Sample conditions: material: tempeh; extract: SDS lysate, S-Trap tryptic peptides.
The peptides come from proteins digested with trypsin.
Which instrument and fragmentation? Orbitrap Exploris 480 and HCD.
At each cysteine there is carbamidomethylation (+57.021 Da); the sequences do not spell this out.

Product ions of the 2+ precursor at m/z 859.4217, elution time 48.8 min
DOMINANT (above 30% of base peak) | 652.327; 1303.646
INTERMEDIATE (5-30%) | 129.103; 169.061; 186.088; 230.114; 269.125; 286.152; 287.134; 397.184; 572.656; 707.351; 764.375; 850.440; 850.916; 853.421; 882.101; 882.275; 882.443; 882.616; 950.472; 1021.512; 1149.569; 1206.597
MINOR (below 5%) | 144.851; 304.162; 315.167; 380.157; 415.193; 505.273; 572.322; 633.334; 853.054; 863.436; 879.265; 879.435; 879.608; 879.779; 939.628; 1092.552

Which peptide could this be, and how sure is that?
GQTQPGGAASVMQSAATR
Certainty: 0.99

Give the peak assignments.
169.061 (b2-NH3+), 186.088 (b2+), 230.114 (int. QT), 269.125 (b3-H2O+), 287.134 (b3+), 397.184 (b4-H2O+), 415.193 (b4+), 505.273 (y5+), 633.334 (y6+), 652.327 (y14++), 707.351 (y15-H2O++), 764.375 (y7+), 850.916 (precursor-NH3++), 863.436 (y8+), 950.472 (y9+), 1021.512 (y10+), 1092.552 (y11+), 1149.569 (y12+), 1206.597 (y13+), 1303.646 (y14+)

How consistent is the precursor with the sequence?
Calc. m/z 859.4179, error +4.4 ppm.

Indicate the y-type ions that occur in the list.
y5, y6, y7, y8, y9, y10, y11, y12, y13 and y14.

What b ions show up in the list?
b2, b3 and b4.